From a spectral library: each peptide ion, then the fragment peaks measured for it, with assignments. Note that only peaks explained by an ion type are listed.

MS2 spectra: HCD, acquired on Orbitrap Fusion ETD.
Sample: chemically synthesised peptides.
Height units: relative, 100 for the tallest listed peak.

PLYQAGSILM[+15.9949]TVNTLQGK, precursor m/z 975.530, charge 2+
129.1021 16 y1-H2O
136.0756 34 imm(Y)
183.1492 68 a2
204.1337 31 y2
211.1441 100 b2
242.1500 5 int. LQ
292.1295 33 int. YQ
314.1814 18 y3-H2O
315.1663 21 y3-NH3
332.1933 30 y3
333.2013 6 y3 iso1
363.1667 6 int. YQA
374.2060 43 b3
445.2793 8 y4
457.2444 17 int. NTLQ
474.2700 6 a4
502.2655 53 b4
529.2986 7 y5-NH3
545.3047 6 a5
546.3223 23 y5
573.3057 27 b5
574.3011 8 b5 iso1
630.3143 6 b6
643.3467 7 y6-NH3
660.3641 46 y6
699.3480 8 b7-H2O
717.3599 19 b7
759.4400 8 y7
802.4561 8 a8
812.4307 18 b8-H2O
830.4316 5 b8
860.4831 29 y8
925.5182 7 b9-H2O
943.5311 29 b9
967.0067 7 p-NH3 2+
1007.5195 23 y9
1056.6083 24 y10-CH4SO
1057.5985 16 y10-CH4SO iso1
1120.5959 35 y10
1169.7013 8 y11-CH4SO
1313.7495 15 y13-CH4SO
1314.7509 24 y13-CH4SO iso1
1320.7220 12 y12
1377.7375 41 y13
1384.7831 8 y14-CH4SO
1448.7765 20 y14
Confidence: 90%